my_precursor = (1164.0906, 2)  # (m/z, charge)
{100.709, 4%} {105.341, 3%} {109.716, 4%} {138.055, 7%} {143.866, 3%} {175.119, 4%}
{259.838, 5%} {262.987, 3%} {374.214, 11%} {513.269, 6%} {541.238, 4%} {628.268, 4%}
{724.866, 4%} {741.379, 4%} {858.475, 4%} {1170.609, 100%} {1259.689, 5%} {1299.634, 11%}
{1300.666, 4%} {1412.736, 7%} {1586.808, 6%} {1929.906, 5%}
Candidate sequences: {"GALGVDVESSLEPSQEEIIAQR": 0.90}
Modified residues: none | Chemical formula: C98H163N27O38 | Calculated mass: 2326.1652 Da | Error: +0.6 ppm | Intensity explained: 76% | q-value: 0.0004 | Protein match: Archaic translocase outer mitochondrial membrane 40 (Tb09.211.1240, Q38E31) | Position in protein: 24-45 | Neutral mass: 2326.167 Da | Stretches of unproven order: G1-V5, V7-E8, P13-Q15, E16-I19, A20-Q21
Assignments: 1170.609 y(10), 374.214 y(3), 1299.634 y(11), 1412.736 y(12), 513.269 b(6), 1586.808 y(14), 1929.906 y(17), 741.379 b(8), 858.475 y(7), 175.119 y(1)

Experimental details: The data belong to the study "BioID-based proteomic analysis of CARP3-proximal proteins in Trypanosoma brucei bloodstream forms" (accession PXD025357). The sample was obtained from Trypanosoma brucei. Experimental condition: material: cells; time: bloodstream form. The protein sample was treated with trypsin for digestion. Acquisition was done on Q Exactive. Note that fragments of known charge are reported as if singly charged.